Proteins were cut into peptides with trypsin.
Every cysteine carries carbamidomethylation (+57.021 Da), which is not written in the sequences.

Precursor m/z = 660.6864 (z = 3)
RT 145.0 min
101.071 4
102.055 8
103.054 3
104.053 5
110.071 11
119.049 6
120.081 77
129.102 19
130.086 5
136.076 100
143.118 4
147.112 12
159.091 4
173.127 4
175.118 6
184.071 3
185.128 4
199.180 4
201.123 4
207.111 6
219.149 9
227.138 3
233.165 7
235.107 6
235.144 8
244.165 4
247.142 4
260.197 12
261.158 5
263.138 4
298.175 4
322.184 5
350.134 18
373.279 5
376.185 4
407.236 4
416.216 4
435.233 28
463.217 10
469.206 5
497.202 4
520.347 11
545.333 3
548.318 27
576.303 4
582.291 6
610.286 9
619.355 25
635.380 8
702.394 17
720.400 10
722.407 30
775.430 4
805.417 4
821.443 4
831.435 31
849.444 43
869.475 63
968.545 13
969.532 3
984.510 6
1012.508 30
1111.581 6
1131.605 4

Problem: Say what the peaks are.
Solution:
- 136.076: imm Y
- 120.081: imm F
- 869.475: y7
- 849.444: b8
- 831.435: b8-18
- 722.407: y6
- 1012.508: b9
- 435.233: b4
- 548.318: b5
- 619.355: b6
- 129.102: y1-18
- 350.134: int FSD
- 702.394: b7-18
- 968.545: y8
- 147.112: y1
- 260.197: y2
- 110.071: imm H
- 520.347: y4
- 720.400: b7
- 463.217: int SDFL
- 219.149: int VF-28
- 635.380: y5
- 102.055: imm E
- 235.144: int YV-28
- 233.165: int FL-28
- 1111.581: b10
- 235.107: int FS
- 207.111: int FS-28
- 984.510: a9
- 373.279: y3
- 261.158: int FL
- 130.086: y1-17
- 322.184: int IAH
- 376.185: int DFL
- 247.142: int VF
- 416.216: b8-18^2+
- 497.202: int FSDF
- 407.236: a4
- 298.175: b3
- 185.128: int IA
- 1131.605: y9
- 263.138: int YV
- 227.138: b2

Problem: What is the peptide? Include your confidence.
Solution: (ac)-AIAHLATEYVFSDFLLK, probability 99%

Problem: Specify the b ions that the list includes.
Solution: b2, b3, b4, b5, b6, b7, b8, b9 and b10.

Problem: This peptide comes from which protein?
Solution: Pannexin-1 (Panx1, Q9JIP4), residues 2 to 18.